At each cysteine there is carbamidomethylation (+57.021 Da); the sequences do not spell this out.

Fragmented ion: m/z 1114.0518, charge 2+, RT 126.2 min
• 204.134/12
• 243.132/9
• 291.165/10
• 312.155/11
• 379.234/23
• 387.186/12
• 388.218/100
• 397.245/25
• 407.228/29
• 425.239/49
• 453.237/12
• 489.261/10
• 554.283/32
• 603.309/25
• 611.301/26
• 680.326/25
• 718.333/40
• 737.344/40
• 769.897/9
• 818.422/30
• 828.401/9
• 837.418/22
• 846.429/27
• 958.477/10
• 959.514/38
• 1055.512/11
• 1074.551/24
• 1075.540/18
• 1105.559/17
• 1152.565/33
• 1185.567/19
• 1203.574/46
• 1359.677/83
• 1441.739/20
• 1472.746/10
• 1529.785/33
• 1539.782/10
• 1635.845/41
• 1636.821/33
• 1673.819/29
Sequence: [Gln->pyro-Glu]-QLSLEGSGLGVEDLKDNTPSGK
Posterior probability: 90%
Elemental formula: C94H155N25O37
Mass error: -5.6 ppm
Explained intensity: 76%
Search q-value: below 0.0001
Observed mass: 2226.089 Da
Identified fragments: 204.134: y2; 291.165: y3; 388.218: y4; 489.261: y5; 603.309: y6; 718.333: y7; 846.429: y8; 959.514: y9; 1074.551: y10; 1203.574: y11; 1359.677: y13; 1472.746: y14; 1529.785: y15; 1673.819: y17; 837.418: y17++; 958.477: y19++; 312.155: b3; 425.239: b4; 554.283: b5; 611.301: b6; 1185.567: y11-H2O; 828.401: y17-H2O++; 407.228: b4-H2O; 680.326: b7-H2O; 737.344: b8-H2O; 397.245: a4; 243.132: internal-LE; 387.186: internal-SLEG

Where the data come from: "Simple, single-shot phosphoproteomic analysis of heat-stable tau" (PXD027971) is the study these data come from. Species in the dataset: Macaca mulatta and Rattus norvegicus. Conditions of this sample: material: dorsolateral prefrontal cortex; time: 19.5 years of age; age group: aged, low tau phosphorylation; extract: heat-stable fraction, total lysate (unenriched). Digestion enzyme: trypsin. Mass spectrometer used: Q Exactive.